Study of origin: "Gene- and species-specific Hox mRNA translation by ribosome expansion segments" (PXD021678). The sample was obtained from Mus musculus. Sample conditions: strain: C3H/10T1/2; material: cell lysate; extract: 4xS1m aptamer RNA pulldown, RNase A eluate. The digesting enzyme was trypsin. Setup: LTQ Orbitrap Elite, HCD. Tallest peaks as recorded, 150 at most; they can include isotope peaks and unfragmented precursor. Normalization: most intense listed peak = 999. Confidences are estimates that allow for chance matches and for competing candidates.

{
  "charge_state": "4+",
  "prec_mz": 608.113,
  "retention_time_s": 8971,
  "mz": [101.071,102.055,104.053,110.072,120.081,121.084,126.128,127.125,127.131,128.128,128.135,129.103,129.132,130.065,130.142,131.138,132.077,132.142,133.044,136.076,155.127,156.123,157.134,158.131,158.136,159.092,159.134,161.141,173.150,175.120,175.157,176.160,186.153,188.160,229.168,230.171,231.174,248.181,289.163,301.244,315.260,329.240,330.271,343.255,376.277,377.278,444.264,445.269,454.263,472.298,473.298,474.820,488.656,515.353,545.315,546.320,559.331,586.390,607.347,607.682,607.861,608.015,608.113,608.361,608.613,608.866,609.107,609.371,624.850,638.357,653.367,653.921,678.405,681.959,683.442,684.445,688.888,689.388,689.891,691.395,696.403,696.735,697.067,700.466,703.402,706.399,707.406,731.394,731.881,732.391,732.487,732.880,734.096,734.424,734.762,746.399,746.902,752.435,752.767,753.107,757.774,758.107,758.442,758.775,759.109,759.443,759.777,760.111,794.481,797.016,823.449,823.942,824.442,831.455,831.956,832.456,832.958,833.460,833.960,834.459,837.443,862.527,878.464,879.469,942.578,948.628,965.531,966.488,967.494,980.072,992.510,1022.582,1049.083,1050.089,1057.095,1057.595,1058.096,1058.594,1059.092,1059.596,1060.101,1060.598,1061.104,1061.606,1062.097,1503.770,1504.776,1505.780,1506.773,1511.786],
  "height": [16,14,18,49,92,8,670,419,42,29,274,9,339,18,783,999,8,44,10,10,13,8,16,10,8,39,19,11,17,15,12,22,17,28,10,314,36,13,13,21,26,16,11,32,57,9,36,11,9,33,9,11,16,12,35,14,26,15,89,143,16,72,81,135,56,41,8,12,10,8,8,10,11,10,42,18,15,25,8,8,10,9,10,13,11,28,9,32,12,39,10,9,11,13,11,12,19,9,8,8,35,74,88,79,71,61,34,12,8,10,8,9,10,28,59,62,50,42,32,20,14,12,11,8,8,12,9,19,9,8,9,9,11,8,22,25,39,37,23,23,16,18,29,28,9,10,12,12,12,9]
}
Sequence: [+229.1629]-LESFMETGK[+229.1629]GASK[+229.1629]K[+229.1629]
Probability correct: 99%
PTMs: a TMT 6/10/11-plex tag on the N-terminus, a TMT 6/10/11-plex tag on K9, a TMT 6/10/11-plex tag on K13 and a TMT 6/10/11-plex tag on K14 | Elemental formula: C97[13C]16H189N21[15N]4O30S | Calculated mass: 2428.4171 Da | Intensity explained: 66% | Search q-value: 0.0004 | Protein match: Interferon-inducible double-stranded RNA-dependent protein kinase activator A (Prkra, Q9WTX2) | Location: 165-178 | Protein's organism: Mus musculus
Matched peaks:
reporter ion	131.14
reporter ion	130.14
reporter ion	126.13
reporter ion	127.13
reporter ion	129.13
cleaved tag	230.17
reporter ion	128.14
p^4 13C	608.36
immonium F	120.08
p^4	608.11
y1	376.28
p^4 13C2	608.61
reporter ion 13C	132.14
reporter ion	127.13
p^4 13C3	608.87
cleaved tag 13C	231.17
b2	472.30
b1	343.26
reporter ion	128.13
b4	706.40
b3	559.33
a1	315.26
b6	966.49
immonium M	104.05
y8^3	488.66
b5	837.44
immonium E	102.06
y10^2	862.53
y5	948.63
y5^2	474.82
a4	678.41
y8^2	732.49
y9^2	797.02
y13^3	696.40
y7^2	681.96
y13^3 13C2	697.07
y1 13C	377.28
b4 13C	707.41
b6 13C	967.49
b2 13C	473.30
y13^3 13C	696.74
immonium F 13C	121.08